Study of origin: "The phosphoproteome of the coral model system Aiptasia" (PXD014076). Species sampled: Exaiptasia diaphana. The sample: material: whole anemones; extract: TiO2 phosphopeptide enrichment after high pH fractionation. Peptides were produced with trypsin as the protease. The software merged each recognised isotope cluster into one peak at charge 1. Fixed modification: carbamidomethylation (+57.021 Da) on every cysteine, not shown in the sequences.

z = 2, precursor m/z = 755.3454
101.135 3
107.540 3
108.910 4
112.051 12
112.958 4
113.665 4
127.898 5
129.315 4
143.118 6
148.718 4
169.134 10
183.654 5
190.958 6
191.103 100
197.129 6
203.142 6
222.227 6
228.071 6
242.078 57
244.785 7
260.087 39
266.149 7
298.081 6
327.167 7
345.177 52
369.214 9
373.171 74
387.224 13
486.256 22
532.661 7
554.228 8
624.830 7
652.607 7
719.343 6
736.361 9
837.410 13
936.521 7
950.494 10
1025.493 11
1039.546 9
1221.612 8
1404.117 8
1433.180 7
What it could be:
1. DSGIIADNGLS(+79.97)PVTA [90%]
Theoretical neutral mass: 1508.6760 Da | Mass error: +0.2 ppm | Intensity explained: 70% | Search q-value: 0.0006 | From protein: PX domain-containing protein (A0A913XI05) | Species: Exaiptasia diaphana | Precursor neutral mass: 1508.676 Da
Marked peaks: 191.103 y2; 373.171 b4; 242.078 b3-H2O; 345.177 a4; 260.087 b3; 486.256 b5; 387.224 y4; 1025.493 b11-H3PO4; 169.134 int(PV-CO); 369.214 y4-H2O; 1039.546 y11-H3PO4; 1221.612 b13-H3PO4; 554.228 y5; 197.129 int(PV)